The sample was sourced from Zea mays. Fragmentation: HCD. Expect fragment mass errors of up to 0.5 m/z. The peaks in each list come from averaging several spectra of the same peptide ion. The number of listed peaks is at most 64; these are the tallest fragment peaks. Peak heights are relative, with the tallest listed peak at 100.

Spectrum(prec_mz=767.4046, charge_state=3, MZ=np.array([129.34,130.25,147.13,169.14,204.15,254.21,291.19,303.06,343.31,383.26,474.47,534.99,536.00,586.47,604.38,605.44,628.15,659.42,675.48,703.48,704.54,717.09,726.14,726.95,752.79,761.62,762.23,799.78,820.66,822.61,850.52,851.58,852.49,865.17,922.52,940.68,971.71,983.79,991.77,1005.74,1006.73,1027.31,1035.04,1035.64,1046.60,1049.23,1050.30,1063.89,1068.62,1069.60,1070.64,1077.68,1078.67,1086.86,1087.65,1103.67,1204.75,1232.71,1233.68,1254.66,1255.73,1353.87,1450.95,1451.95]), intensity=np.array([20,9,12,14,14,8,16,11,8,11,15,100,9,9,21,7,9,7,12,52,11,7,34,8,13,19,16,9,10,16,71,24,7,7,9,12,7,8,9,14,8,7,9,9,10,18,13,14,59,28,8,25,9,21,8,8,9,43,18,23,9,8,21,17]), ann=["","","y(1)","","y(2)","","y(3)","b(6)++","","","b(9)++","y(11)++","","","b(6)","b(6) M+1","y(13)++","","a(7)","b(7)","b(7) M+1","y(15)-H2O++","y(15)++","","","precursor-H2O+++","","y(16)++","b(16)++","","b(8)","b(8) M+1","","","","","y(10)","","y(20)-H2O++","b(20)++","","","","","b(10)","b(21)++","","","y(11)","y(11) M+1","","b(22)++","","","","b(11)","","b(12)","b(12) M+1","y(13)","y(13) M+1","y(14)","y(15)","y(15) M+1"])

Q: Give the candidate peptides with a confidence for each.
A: {"RSGTTTVFPVGEPGPRPATTSGK": 0.99}

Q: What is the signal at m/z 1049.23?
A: That's b(21)++ at m/z 1049.23, in other words the first 21 residues (RSGTTTVFPVGEPGPRPATTS), charge 2+.

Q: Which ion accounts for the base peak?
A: Identity of m/z 534.99: y(11)++ - the last 11 residues (PGPRPATTSGK), charge 2+.

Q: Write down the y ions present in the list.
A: y1, y2, y3, y10, y11, y13, y14, y15 and y16.

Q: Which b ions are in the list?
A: b6, b7, b8, b9, b10, b11, b12, b16, b20, b21 and b22.